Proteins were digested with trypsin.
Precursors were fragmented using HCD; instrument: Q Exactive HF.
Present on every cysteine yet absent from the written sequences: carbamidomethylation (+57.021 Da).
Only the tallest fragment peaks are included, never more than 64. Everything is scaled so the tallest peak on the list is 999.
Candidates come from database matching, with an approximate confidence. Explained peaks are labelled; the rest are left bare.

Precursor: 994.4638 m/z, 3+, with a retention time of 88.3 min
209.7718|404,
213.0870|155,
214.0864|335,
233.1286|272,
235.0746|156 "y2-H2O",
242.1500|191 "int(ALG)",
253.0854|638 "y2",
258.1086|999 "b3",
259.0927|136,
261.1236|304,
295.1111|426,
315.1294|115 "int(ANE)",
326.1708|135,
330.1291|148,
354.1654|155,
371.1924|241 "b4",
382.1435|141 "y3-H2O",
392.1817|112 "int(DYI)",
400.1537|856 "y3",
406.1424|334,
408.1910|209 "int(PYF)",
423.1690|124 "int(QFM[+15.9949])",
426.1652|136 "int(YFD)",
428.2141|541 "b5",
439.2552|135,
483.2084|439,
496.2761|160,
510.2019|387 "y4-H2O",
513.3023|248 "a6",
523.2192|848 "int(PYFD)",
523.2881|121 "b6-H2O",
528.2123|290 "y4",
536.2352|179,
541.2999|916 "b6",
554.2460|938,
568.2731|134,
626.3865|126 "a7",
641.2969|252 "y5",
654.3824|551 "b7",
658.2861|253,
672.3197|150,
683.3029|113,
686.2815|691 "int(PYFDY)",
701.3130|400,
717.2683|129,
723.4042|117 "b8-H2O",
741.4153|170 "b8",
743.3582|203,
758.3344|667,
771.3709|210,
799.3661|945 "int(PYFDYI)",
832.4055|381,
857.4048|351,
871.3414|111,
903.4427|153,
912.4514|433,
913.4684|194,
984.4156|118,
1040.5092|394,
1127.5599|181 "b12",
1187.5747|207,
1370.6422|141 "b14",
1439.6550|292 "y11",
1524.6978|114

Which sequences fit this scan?
DAALGLLSAEDANETAPYFDYIIQFM[+15.9949]S
Confidence in the match: secure

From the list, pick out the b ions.
b3, b4, b5, b6, b7, b8, b12 and b14.

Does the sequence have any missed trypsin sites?
Missed sites: 0.

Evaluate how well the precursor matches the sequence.
The theoretical value, m/z 994.4636, yields a relative error of +0.3 ppm.

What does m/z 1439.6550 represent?
m/z 1439.6550 = y11; the last 11 residues (PYFDYIIQFMS), charge 1+.